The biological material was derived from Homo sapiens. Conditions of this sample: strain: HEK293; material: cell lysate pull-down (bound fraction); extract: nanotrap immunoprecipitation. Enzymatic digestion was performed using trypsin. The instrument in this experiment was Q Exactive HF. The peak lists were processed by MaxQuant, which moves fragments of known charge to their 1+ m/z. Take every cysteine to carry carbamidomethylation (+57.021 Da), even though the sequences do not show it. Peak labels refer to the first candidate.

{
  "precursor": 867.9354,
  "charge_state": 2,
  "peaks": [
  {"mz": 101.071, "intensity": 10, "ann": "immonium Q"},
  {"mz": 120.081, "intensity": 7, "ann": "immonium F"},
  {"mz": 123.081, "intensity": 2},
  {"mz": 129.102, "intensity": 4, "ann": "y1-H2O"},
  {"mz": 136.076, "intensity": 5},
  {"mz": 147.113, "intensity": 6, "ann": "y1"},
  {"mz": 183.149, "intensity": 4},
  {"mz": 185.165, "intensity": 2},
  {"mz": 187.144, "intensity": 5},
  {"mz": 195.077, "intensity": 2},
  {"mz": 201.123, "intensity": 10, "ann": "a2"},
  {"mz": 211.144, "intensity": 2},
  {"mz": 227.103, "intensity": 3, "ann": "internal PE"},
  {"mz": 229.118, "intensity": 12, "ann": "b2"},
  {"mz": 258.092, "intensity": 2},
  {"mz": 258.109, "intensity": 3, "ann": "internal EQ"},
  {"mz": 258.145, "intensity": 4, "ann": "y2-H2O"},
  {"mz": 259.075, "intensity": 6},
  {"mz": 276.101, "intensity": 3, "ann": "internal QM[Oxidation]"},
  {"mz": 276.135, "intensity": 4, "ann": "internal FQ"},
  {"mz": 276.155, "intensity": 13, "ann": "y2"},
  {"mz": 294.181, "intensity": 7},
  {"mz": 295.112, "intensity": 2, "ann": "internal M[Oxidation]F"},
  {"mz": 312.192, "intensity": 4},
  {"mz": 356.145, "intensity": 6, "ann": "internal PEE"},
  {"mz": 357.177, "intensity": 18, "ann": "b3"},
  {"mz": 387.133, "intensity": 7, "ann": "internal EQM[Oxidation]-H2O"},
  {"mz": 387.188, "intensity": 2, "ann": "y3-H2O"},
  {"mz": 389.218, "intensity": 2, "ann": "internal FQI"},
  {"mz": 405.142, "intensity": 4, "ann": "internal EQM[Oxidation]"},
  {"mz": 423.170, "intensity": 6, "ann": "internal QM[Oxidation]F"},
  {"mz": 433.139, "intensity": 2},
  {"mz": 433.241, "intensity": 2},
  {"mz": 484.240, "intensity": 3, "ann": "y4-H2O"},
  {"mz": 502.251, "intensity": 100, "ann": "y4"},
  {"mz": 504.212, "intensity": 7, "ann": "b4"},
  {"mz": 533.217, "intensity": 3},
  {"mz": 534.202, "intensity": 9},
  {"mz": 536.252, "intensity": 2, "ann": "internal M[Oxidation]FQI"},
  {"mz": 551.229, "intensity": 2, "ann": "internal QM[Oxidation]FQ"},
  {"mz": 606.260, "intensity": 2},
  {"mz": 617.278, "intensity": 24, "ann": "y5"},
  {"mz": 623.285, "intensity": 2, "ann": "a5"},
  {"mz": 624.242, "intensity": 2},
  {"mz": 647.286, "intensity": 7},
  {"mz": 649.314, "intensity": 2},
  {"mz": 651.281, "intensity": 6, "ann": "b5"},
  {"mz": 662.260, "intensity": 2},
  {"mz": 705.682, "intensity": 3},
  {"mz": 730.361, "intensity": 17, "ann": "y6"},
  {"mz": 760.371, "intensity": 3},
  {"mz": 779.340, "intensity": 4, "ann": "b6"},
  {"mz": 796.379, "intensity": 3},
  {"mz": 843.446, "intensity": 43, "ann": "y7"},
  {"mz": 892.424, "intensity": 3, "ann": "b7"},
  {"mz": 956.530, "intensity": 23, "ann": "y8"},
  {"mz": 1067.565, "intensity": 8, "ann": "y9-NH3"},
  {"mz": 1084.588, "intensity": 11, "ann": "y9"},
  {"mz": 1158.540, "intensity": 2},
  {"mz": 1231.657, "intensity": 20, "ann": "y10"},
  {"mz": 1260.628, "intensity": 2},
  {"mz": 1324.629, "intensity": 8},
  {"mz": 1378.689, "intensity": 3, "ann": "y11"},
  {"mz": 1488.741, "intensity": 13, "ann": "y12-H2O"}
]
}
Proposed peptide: VEQM[Oxidation]FQILLDPEEK 99%
PTMs: oxidation on M4 | Molecular formula: C77H123N17O26S | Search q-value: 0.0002 | From protein: Protein unc-45 homolog A (UNC45A, Q9H3U1) | Protein positions: 153-166 | Protein's organism: Homo sapiens